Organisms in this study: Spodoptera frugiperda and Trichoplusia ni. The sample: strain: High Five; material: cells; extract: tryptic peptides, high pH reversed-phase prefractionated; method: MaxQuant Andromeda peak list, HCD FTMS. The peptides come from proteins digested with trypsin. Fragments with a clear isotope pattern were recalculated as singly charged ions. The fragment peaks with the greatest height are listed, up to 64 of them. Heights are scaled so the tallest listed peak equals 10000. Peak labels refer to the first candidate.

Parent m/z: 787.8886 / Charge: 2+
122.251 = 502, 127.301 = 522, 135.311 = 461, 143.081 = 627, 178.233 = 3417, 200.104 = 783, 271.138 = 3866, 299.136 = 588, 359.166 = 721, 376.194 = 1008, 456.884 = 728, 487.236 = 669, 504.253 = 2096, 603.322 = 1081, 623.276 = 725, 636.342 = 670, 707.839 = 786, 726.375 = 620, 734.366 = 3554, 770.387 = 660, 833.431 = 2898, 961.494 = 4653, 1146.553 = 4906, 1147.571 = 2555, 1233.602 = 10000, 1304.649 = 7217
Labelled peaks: 376.194 [y3 +SNR], 504.253 [y4 +Q], 603.322 [y5 +V], 734.366 [y6 +M], 833.431 [y7 +V], 961.494 [y8 +Q], 1146.553 [y10 +GQ], 1233.602 [y11 +S], 1304.649 [y12 +A], 143.081 [b2 +AA], 271.138 [b3 +Q], 359.166 [y3-NH3], 707.839 [y13-H2O^2], 200.104 [internal-AQ], 487.236 [internal-QQVM]
Candidate: AAQASGQQVMVQSNR (99%)
Molecular formula: C62H107N23O23S; Calculated mass: 1573.7631 Da; Precursor error: -0.3 ppm; Cleavages seen: 10 of 14; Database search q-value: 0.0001; Source protein: Nucleosome-remodeling factor subunit NURF301 isoform X1 (LOC113508019, A0A7E5X274); Organism: Trichoplusia ni; Precursor neutral mass: 1573.763 Da